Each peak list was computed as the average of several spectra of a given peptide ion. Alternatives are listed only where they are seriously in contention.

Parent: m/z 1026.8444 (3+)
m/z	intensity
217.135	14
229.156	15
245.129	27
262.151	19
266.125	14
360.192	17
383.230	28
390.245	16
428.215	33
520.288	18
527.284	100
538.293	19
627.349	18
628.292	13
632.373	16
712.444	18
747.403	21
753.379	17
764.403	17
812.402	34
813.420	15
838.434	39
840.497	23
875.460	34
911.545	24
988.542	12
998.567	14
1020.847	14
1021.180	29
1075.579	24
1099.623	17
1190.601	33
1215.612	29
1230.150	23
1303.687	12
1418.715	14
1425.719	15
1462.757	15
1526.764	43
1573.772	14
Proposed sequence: IRELTVQASTGTNSDSDLDSIQDEIKSR [very strong]
Mods: none | Calculated monoisotopic mass: 3077.5113 Da | Bonds covered: 15 of 27 | Order not shown by the fragments: I1-V6, A8-S9, G11-D15, E24-I25, S27-R28
Explained peaks: 262.151 = y2 | 390.245 = y3 | 538.293 = y9++ | 632.373 = y5 | 712.444 = b6 | 747.403 = y6 | 753.379 = y13++ | 840.497 = b7 | 875.460 = y7 | 988.542 = y8 | 998.567 = b9 | 1020.847 = precursor-H2O+++ | 1021.180 = precursor-NH3+++ | 1075.579 = y9 | 1099.623 = b10 | 1190.601 = y10 | 1303.687 = y11 | 1418.715 = y12 | 1573.772 = b15

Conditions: The sample comes from Escherichia coli. Fragmentation mode: HCD.